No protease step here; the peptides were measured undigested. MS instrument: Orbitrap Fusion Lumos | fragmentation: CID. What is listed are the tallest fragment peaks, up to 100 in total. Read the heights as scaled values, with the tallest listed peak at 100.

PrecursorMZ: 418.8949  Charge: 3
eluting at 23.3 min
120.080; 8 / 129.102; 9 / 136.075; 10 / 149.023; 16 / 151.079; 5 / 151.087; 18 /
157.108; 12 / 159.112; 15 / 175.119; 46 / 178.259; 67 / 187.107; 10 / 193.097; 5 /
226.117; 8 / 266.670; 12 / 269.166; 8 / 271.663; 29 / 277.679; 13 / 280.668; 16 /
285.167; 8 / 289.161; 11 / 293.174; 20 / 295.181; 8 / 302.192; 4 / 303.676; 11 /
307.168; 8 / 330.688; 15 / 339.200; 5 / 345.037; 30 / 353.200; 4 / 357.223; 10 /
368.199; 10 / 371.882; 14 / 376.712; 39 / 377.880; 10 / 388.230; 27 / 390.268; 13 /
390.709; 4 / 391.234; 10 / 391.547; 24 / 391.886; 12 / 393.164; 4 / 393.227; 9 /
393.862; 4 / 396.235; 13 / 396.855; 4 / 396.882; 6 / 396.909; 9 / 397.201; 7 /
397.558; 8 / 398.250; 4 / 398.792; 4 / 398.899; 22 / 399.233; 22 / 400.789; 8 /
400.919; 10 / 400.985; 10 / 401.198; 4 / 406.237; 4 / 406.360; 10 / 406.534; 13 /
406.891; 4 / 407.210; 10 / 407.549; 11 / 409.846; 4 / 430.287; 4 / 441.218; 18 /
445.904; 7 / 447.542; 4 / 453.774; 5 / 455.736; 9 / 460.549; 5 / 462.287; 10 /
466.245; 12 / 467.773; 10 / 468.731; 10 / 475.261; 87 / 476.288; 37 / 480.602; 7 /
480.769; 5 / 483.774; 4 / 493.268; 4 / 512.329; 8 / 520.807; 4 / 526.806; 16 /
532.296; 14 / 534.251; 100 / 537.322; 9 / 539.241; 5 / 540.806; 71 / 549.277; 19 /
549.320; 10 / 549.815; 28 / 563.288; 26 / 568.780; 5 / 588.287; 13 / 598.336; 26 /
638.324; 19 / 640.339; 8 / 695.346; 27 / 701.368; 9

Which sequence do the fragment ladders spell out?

The 3+ precursor ion, m/z 418.8949, has neutral mass 1253.663 Da.

y series read C-terminus first; origin at water plus a proton (19.018):
y1 175.119: +156.101 = R
y2 289.161: +114.042 = N
y3 388.230: +99.069 = V
y4 475.261: +87.031 = S
y5 638.324: +163.063 = Y
y6 695.346: +57.022 = G
From the last y ion to the whole peptide (MH+): 559.32 = an open gap

Sequence with mass gaps: [559.32 Da]GYSVNR.

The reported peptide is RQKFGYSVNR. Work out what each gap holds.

Gap 559.32 -> RQKF (559.323)
Peptide mass: 1253.663 Da (calculated).

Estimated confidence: 0.99
Assigned peaks:
120.080  imm(F)
136.075  imm(Y)
157.108  y1-H2O+
175.119  y1+
271.663  b4-H2O++
280.668  b4++
285.167  b2+
289.161  y2+
388.230  y3+
390.709  b6++
396.235  b3-NH3+
475.261  y4+
638.324  y5+
695.346  y6+
Probably co-isolated: RLQRLFHER (3+), giving b3+ 398.250, y3+ 441.218, y4+ 588.287, y5+ 701.368